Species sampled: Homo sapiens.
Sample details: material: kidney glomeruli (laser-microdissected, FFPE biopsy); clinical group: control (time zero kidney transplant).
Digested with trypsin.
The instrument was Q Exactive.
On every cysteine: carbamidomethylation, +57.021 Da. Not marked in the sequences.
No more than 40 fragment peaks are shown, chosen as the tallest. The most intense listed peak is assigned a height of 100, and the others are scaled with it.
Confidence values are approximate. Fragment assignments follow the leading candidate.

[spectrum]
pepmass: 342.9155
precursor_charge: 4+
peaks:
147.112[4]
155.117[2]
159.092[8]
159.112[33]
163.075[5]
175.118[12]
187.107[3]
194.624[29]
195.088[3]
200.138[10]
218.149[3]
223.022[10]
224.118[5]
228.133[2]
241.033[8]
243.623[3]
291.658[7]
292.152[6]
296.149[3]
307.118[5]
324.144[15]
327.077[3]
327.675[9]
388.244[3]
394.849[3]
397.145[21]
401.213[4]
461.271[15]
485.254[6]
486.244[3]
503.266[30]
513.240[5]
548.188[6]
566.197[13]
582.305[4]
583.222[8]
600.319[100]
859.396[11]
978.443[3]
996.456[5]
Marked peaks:
175.118 → y1
194.624 → y3^2+
503.266 → y4
600.319 → y5
859.396 → y8
996.456 → y9
394.849 → y10^3+
187.107 → b2
485.254 → y4-18
486.244 → y4-17
243.623 → y4-17^2+
292.152 → y5-17^2+
978.443 → y9-18
159.112 → a2
195.088 → HG internal
296.149 → WH-28 internal
324.144 → WH internal
397.145 → HGSD internal
159.092 → immonium W
Proposed peptide: SVWHGSDPN[Deamidated]GRR (95%)
Modified residues: deamidation on N9
Elemental formula: C57H85N21O19
Monoisotopic mass: 1367.6331 Da
Error: -0.1 ppm
Bonds covered: 7 of 11
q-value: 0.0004
Protein match: Collagen alpha-1(XVIII) chain (COL18A1, P39060)
Precursor neutral mass: 1367.633 Da